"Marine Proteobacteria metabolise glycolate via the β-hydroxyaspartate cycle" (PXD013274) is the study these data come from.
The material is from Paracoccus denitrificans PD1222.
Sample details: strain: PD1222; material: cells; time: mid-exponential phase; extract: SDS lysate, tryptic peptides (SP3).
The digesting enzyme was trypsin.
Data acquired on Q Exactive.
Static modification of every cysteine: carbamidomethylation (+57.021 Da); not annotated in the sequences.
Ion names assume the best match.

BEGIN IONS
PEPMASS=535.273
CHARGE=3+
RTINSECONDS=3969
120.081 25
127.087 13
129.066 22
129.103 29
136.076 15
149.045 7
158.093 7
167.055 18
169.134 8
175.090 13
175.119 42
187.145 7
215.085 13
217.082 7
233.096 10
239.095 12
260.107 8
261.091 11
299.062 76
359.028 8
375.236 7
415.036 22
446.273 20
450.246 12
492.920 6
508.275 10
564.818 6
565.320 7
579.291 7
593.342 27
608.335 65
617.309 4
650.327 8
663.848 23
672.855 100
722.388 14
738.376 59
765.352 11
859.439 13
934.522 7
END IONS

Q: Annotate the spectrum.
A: 175.119 -> y(1) +R, 375.236 -> y(3) +SL, 446.273 -> y(4) +A, 593.342 -> y(5) +F, 722.388 -> y(6) +E, 859.439 -> y(7) +H, 508.275 -> y(8)++ +R, 564.818 -> y(9)++ +L, 608.335 -> y(10)++ +S, 672.855 -> y(11)++ +E, 738.376 -> y(12)++ +M, 129.066 -> b(2) +GA, 260.107 -> b(3) +M, 158.093 -> y(1)-NH3, 663.848 -> y(11)-H2O++, 217.082 -> ES internal, 233.096 -> ME-CO internal, 261.091 -> ME internal, 120.081 -> imm(F), 565.320 -> y(9)++ 13C

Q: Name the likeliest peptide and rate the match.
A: GAMESLRHEFASLR (confident)

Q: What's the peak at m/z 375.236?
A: The peak at m/z 375.236 is y(3): the last 3 residues (SLR), charge 1+.

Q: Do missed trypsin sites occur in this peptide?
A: Cleavage did not occur after R7; the total is 1.

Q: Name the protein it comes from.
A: Ribosome-recycling factor (frr, A1B966), residues 18 to 31.